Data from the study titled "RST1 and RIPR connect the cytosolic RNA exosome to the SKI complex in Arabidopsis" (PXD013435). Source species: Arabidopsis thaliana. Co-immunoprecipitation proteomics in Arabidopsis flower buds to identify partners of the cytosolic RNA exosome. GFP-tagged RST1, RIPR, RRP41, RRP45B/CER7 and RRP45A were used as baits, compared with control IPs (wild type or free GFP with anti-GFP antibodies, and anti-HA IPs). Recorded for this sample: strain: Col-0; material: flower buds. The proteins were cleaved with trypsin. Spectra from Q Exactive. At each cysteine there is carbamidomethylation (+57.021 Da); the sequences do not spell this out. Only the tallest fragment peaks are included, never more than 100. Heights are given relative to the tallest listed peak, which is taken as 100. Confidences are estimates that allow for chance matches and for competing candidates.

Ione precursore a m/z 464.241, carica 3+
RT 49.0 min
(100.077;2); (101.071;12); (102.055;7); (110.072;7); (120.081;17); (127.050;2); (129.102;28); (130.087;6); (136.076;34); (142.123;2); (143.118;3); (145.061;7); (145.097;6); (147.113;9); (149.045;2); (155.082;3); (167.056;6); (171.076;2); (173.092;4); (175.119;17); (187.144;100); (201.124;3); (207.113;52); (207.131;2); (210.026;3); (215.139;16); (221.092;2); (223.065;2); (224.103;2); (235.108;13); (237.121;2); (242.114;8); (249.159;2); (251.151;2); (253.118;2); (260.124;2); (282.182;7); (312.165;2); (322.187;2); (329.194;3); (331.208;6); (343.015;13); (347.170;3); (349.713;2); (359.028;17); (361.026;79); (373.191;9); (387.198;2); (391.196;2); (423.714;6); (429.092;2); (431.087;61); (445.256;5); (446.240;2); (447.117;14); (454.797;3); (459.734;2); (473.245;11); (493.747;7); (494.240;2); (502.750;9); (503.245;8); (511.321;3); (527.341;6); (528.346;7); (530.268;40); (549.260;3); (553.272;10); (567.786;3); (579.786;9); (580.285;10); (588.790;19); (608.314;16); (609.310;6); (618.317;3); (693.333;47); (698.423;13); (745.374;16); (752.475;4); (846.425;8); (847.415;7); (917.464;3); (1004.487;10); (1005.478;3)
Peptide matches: {"TIATSATHYNGVR": 0.99}
Modifications: none
Formula: C59H95N19O20
Calculated mass: 1389.7001 Da
Intensity explained: 36%
Bond coverage: 10 of 12
Precursor neutral mass: 1389.701 Da
Fragment matches: {"y1": 175.119, "y3": 331.208, "y4": 445.256, "y5": 608.314, "y6": 745.374, "y6(2+)": 373.191, "y7": 846.425, "y7(2+)": 423.714, "y8": 917.464, "y9": 1004.487, "y9(2+)": 502.750, "y10(2+)": 553.272, "y11(2+)": 588.790, "b2": 215.139, "y9-H2O(2+)": 493.747, "y9-NH3(2+)": 494.240, "y11-H2O(2+)": 579.786, "a2": 187.144, "internal ATS-H2O": 242.114, "internal ATS": 260.124, "imm(H)": 110.072, "imm(Y)": 136.076, "y11-H2O(2+) isotope": 580.285}